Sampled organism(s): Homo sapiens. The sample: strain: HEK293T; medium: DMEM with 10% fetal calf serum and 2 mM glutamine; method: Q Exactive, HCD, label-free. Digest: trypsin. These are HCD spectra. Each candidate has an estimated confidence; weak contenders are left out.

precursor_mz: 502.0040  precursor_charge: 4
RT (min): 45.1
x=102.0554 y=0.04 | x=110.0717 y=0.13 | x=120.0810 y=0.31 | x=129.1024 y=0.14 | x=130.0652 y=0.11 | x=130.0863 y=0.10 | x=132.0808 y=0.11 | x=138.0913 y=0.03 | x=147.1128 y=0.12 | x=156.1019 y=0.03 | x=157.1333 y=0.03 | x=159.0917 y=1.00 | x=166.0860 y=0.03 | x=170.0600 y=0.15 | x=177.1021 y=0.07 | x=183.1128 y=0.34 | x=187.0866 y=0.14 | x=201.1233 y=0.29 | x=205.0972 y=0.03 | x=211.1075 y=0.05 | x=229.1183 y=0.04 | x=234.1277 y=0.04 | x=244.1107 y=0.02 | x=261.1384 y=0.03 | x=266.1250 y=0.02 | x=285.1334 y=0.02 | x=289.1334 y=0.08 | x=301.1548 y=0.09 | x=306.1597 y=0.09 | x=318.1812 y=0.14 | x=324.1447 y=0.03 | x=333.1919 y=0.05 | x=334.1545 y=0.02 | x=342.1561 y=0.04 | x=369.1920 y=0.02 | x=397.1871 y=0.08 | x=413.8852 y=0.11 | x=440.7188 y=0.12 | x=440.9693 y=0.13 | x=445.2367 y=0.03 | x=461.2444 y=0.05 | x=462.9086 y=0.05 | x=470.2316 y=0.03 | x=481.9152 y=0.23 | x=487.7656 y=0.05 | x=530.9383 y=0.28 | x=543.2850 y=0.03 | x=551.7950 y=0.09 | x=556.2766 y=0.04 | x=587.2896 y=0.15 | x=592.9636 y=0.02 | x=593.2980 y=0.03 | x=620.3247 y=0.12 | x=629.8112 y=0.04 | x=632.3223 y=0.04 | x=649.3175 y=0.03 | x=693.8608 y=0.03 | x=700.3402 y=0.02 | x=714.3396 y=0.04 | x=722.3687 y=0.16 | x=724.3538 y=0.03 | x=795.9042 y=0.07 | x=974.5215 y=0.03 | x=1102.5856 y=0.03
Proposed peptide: EVWFGFHQSVRPAMWK, probability 0.99
Mods: none | Formula: C96H133N25O21S | Calculated monoisotopic mass: 2003.9829 Da | Mass error: +2.0 ppm | Backbone bonds with an ion: 10 of 15 | Stretches of unproven order: E1-V2, S9-R11, P12-M14
Annotation:
147.1128: y1
333.1919: y2
632.3223: y5
974.5215: y8
487.7656: y8(2+)
1102.5856: y9
551.7950: y9(2+)
620.3247: y10(2+)
413.8852: y10(3+)
693.8608: y11(2+)
462.9086: y11(3+)
722.3687: y12(2+)
481.9152: y12(3+)
795.9042: y13(2+)
530.9383: y13(3+)
592.9636: y14(3+)
229.1183: b2
129.1024: y1-H2O
130.0863: y1-NH3
543.2850: y9-NH3(2+)
211.1075: b2-H2O
397.1871: b3-H2O
102.0554: a1
201.1233: a2
177.1021: int. FG-CO
205.0972: int. FG
266.1250: int. HQ
285.1334: int. FH
306.1597: int. WF-CO
334.1545: int. WF
342.1561: int. GFH
110.0717: H immonium
120.0810: F immonium
159.0917: W immonium
593.2980: y14(3+)+i